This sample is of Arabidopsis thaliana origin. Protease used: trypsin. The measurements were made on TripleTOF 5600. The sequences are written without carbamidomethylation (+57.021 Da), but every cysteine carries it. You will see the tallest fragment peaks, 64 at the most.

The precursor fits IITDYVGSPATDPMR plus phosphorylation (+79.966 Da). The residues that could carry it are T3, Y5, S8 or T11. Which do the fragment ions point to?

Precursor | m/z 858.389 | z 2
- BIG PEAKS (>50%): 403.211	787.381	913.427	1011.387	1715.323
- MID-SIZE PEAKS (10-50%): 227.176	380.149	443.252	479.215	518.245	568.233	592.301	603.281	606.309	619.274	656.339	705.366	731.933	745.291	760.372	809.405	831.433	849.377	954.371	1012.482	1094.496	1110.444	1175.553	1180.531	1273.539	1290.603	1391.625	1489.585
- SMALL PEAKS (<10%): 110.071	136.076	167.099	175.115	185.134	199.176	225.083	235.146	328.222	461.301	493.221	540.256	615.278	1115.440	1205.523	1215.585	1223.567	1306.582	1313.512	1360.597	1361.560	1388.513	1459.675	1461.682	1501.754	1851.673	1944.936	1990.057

The site is S8: IITDYVGS(ph)PATDPMR. Checked against b5 at 606.309, y9 at 1011.387 and y10 at 1110.444: S8 fits, no fit for Y5. y5 at 619.274 and y7 at 787.381 can be explained by S8 but not by T11. b5 at 606.309, y9 at 1011.387 and y10 at 1110.444 can be matched with the modification on S8, but not with it on T3.

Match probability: 0.99
Interpreted peaks: 403.211 -> y3, 518.245 -> y4, 619.274 -> y5, 787.381 -> y7, 954.371 -> y8, 1011.387 -> y9, 1110.444 -> y10, 1273.539 -> y11, 1489.585 -> y13, 745.291 -> y13++, 227.176 -> b2, 328.222 -> b3, 443.252 -> b4, 606.309 -> b5, 913.427 -> y9-H3PO4, 1012.482 -> y10-H3PO4, 1175.553 -> y11-H3PO4, 1290.603 -> y12-H3PO4, 1391.625 -> y13-H3PO4, 831.433 -> b8-H3PO4, 1180.531 -> b11-H2O, 1215.585 -> b12-H3PO4, 809.405 -> p-H3PO4++, 849.377 -> p-H2O++, 479.215 -> internal TDYV, 136.076 -> immonium Y